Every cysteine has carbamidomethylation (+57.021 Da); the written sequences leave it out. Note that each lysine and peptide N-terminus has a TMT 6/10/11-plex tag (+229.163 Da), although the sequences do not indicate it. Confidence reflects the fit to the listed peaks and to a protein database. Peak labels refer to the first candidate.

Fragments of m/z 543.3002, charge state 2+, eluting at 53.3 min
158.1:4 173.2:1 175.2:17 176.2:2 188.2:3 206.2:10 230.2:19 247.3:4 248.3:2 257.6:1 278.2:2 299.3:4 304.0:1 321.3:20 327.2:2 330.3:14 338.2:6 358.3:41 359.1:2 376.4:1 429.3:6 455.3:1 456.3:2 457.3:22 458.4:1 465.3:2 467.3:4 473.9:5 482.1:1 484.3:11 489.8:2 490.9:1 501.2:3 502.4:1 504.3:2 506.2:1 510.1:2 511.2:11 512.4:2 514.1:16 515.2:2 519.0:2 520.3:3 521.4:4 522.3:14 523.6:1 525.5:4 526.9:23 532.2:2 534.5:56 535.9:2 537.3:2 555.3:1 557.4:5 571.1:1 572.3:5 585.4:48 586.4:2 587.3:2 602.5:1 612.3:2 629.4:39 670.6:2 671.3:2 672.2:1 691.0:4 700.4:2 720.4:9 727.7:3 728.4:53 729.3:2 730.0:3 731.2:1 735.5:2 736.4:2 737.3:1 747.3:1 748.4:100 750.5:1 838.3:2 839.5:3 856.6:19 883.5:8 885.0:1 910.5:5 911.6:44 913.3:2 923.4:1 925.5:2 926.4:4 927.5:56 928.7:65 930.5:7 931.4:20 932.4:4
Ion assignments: 158.1 is y(1)-NH3 | 175.2 is y(1) | 321.3 is y(2)-NH3 | 330.3 is a(1) | 338.2 is y(2) | 358.3 is b(1) | 359.1 is b(1) iso1 | 429.3 is a(2) | 457.3 is b(2) | 458.4 is b(2) iso1 | 484.3 is y(3)-NH3 | 501.2 is y(3) | 534.5 is prec-H2O(2+) | 557.4 is a(4) | 572.3 is y(4) | 585.4 is b(4) | 586.4 is b(4) iso1 | 629.4 is y(5) | 720.4 is a(5) | 728.4 is y(6) | 729.3 is y(6) iso1 | 748.4 is b(5) | 883.5 is a(6) | 911.6 is b(6)
Sequences that fit:
1. QVGAYYR (prob. 0.99)
Mods: only the fixed ones
Matched intensity: 57%
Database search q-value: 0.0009
Taxon: Paratrimastix pyriformis
Precursor neutral mass: 1084.586 Da
Order not fixed by the main ion series: none

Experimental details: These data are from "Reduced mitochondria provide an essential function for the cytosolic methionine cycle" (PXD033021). Organism of origin: Paratrimastix pyriformis. Sample conditions: material: cells; tmt channels: differential centrifugation subcellular fractions (LOPIT). Digestion enzyme: trypsin. Instrument and fragmentation method: Orbitrap Fusion, CID. MS2 resolution: low (0.5 m/z tolerance).